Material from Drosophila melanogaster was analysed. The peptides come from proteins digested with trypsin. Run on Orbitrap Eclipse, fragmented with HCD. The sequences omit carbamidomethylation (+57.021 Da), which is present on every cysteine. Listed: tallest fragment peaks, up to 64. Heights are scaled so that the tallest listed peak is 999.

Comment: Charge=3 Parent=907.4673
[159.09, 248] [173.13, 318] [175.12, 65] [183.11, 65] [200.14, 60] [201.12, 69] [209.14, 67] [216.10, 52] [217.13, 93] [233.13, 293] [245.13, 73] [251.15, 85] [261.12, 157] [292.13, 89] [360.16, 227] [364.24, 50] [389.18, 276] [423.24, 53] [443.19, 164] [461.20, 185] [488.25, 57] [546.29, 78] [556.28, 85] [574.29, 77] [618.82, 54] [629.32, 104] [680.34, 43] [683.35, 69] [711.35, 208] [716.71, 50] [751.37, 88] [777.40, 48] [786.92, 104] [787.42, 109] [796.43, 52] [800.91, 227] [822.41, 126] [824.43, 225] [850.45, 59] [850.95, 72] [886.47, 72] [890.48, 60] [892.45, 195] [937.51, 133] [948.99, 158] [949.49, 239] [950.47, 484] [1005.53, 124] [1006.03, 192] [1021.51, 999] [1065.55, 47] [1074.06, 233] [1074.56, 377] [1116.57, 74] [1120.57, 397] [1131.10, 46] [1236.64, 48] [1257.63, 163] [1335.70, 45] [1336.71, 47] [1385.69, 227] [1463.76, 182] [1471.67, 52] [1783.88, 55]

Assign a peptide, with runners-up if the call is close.
PFDTIHLIGQNVGAHVAGAAAQEFTR (99%)

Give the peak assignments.
175.12 = y1; 423.24 = y3; 680.34 = y5; 751.37 = y6; 822.41 = y7; 950.47 = y9; 1021.51 = y10; 1120.57 = y11; 1257.63 = y12; 629.32 = y12^2; 1385.69 = y14; 1783.88 = y18; 892.45 = y18^2; 948.99 = y19^2; 1005.53 = y20^2; 1074.06 = y21^2; 245.13 = b2; 360.16 = b3; 461.20 = b4; 574.29 = b5; 711.35 = b6; 824.43 = b7; 937.51 = b8; 1236.64 = b11; 618.82 = b11^2; 1335.70 = b12; 1463.76 = b14; 800.91 = b15^2; 850.45 = b16^2; 1065.55 = y21-NH3^2; 443.19 = b4-H2O; 556.28 = b5-H2O; 217.13 = a2; 546.29 = a5; 683.35 = a6; 796.43 = a7; 251.15 = internal IH; 364.24 = internal IHL; 850.95 = b16^2 iso1; 949.49 = y19^2 iso1; 1006.03 = y20^2 iso1; 1074.56 = y21^2 iso1; 1336.71 = b12 iso1

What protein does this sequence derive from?
Vitellogenin-1 (Yp1, P02843), residues 245 to 270.

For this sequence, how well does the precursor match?
By calculation the m/z is 907.4683, which means an error of -1.1 ppm.

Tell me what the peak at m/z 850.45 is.
For m/z 850.45, the assignment is b16^2: the first 16 residues (PFDTIHLIGQNVGAHV), charge 2+.

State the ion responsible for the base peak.
m/z 1021.51 = y10; the last 10 residues (AGAAAQEFTR), charge 1+.